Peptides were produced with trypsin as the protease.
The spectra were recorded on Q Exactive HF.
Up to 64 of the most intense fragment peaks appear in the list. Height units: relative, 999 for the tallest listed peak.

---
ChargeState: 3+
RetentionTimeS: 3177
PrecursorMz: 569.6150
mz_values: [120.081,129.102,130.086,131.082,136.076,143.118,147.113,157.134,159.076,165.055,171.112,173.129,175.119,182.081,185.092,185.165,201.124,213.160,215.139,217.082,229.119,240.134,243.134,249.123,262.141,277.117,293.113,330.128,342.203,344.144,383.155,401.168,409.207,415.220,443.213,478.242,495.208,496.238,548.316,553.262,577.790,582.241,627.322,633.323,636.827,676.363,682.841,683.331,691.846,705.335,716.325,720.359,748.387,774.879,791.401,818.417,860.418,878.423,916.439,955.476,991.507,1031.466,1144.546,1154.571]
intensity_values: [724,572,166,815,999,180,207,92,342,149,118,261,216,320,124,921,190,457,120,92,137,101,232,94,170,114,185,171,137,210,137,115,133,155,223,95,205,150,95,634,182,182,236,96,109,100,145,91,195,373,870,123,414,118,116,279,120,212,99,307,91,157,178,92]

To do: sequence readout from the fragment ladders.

The precursor has m/z 569.6150 and charge 3+, which gives a neutral mass of 1705.823 Da.

y ions, from the C-terminus, starting at water plus a proton (19.018):
y1 147.113: +128.095 = K
y2 262.141: +115.028 = D
y3 409.207: +147.066 = F
y4 496.238: +87.031 = S
y5 553.262: +57.024 = G
y6 716.325: +163.063 = Y
y8 916.439: +200.114 = maybe L/I + S, or T + V; order not shown
y9 1031.466: +115.027 = D
y10 1144.546: +113.080 = L/I
Last y ion to MH+: 562.28 = a gap of unknown composition

Series: b; read from: N-terminus; start: a proton (1.007):
b2 159.076: +158.069 = maybe A + S, or G + T; order not shown
b 676.363: +517.287 = a gap of unknown composition
b 878.423: +202.060 = maybe A + M, or D + S; order not shown
b 991.507: +113.084 = L/I
b 1154.571: +163.064 = Y

Joining the ladders at b 159.076 and y 1144.546: 404.22 = a gap of unknown composition
Joining the ladders at b 878.423 and y 916.439: 87.02 = S

Putting the steps together: <gap 158.069><gap 404.22>LDSLYGSFDK. This is not a full sequence. I and L are not distinguished.

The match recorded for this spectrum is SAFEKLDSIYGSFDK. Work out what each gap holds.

158.069: SA, 158.069 by calculation
404.22: FEK, 404.206 by calculation
Whole peptide: calculated 1705.820 Da, measured 1705.823.

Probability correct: 99%
Matched peaks: {"120.081": "F immonium", "129.102": "y1-H2O", "130.086": "y1-NH3", "131.082": "a2", "136.076": "Y immonium", "147.113": "y1", "159.076": "b2", "173.129": "int SI-CO", "201.124": "int SI", "229.119": "int LD", "249.123": "int FE-CO", "262.141": "y2", "277.117": "int FE", "409.207": "y3", "496.238": "y4", "553.262": "y5", "577.790": "b10++", "636.827": "y11++", "676.363": "b6", "716.325": "y6", "774.879": "y13++", "860.418": "b8-H2O", "878.423": "b8", "916.439": "y8", "991.507": "b9", "1031.466": "y9", "1144.546": "y10", "1154.571": "b10"}